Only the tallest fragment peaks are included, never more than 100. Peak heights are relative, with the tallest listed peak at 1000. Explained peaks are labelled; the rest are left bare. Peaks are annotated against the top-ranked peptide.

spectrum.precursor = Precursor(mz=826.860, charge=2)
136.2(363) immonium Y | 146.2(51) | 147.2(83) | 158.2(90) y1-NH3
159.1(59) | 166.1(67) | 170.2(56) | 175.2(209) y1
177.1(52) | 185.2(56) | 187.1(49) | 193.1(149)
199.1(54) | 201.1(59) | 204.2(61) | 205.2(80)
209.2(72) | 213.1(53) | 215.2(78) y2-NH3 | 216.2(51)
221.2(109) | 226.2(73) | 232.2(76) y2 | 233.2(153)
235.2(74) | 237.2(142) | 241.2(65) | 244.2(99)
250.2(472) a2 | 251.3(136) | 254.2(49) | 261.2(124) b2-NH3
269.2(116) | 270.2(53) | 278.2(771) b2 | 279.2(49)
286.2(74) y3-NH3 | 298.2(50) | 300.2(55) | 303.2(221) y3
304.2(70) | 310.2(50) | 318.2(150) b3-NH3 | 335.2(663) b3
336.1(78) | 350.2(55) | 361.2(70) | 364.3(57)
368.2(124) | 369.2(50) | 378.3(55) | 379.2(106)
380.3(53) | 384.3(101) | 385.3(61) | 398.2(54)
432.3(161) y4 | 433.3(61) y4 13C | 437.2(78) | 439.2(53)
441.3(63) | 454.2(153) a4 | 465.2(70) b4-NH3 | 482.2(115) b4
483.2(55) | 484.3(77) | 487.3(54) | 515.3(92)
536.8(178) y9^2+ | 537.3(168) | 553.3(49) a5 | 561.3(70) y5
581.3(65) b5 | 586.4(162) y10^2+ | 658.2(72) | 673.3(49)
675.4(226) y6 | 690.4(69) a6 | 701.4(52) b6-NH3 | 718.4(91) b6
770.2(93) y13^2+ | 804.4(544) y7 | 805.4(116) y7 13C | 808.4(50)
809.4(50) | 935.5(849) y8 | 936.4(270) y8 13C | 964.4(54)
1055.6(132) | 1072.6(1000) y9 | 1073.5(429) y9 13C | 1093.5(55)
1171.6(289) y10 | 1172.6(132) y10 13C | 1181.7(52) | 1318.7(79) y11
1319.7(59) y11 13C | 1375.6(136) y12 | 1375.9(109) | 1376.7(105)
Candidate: NYGFVHMENEEAGR, probability 0.99
Elemental formula: C70H101N21O24S | Calculated monoisotopic mass: 1651.7049 Da | Matched intensity: 66% | Cleavages seen: 13 of 13 | Source protein: RNA-binding protein lark isoform X1 (LOC551446, A0A7M7SRP1) | Residues: 44-57 | Protein's organism: Apis mellifera

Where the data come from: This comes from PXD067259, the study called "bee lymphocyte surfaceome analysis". The sample is from Apis mellifera. The sample: material: hemocytes; extract: cell-surface tryptic shaving peptides. enzyme=trypsin. Instrument and fragmentation method: Orbitrap Exploris 240, HCD. The fragment scans are low resolution (about ±0.5 m/z).